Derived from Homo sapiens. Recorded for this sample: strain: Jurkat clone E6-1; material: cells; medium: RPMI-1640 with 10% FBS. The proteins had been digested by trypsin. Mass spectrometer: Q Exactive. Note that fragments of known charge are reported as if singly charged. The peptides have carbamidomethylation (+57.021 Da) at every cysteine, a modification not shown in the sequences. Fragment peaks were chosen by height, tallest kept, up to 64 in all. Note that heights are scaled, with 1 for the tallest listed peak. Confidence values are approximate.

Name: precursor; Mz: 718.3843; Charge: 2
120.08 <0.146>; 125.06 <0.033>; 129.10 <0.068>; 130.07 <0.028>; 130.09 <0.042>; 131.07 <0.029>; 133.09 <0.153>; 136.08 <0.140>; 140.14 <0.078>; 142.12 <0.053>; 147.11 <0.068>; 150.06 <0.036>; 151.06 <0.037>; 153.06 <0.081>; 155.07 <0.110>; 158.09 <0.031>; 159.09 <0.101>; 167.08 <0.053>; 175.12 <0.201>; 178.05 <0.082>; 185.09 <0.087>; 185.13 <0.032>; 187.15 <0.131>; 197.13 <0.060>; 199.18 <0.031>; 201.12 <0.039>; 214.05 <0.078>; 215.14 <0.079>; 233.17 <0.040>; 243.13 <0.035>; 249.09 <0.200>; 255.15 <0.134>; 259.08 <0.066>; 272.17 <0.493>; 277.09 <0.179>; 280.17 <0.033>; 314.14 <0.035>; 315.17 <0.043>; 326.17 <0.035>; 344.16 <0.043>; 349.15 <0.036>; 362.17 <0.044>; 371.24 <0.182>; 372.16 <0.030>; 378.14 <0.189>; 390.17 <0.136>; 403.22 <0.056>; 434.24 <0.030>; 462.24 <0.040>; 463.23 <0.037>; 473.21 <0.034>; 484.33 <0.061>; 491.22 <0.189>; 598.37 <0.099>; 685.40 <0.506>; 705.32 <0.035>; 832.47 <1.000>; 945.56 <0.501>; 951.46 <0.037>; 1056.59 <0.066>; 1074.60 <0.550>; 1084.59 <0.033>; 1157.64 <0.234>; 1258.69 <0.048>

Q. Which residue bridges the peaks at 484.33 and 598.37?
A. The interval measures 114.04 and matches asparagine (N), residue mass 114.04.

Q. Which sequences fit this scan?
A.
1. ITM(+15.99)ELFSNIVPR, firm, 99%

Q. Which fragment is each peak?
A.
175.12: y1+
272.17: y2+
371.24: y3+
484.33: y4+
598.37: y5+
685.40: y6+
832.47: y7+
945.56: y8+
1074.60: y9+
215.14: b2+
362.17: b3+
491.22: b4+
158.09: y1-NH3+
255.15: y2-NH3+
1056.59: y9-H2O+
1157.64: y10-CH4SO+
1258.69: y11-CH4SO+
197.13: b2-H2O+
344.16: b3-H2O+
473.21: b4-H2O+
187.15: a2+
463.23: a4+
243.13: internal EL
249.09: internal TM(+15.99)
259.08: internal M(+15.99)E-H2O
277.09: internal M(+15.99)E
315.17: internal SNI
349.15: internal FSN
372.16: internal M(+15.99)EL-H2O
378.14: internal TM(+15.99)E
390.17: internal M(+15.99)EL
462.24: internal LFSN
120.08: imm(F)

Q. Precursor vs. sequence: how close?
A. The calculated value is m/z 718.3843, and the resulting error is 0.0 ppm.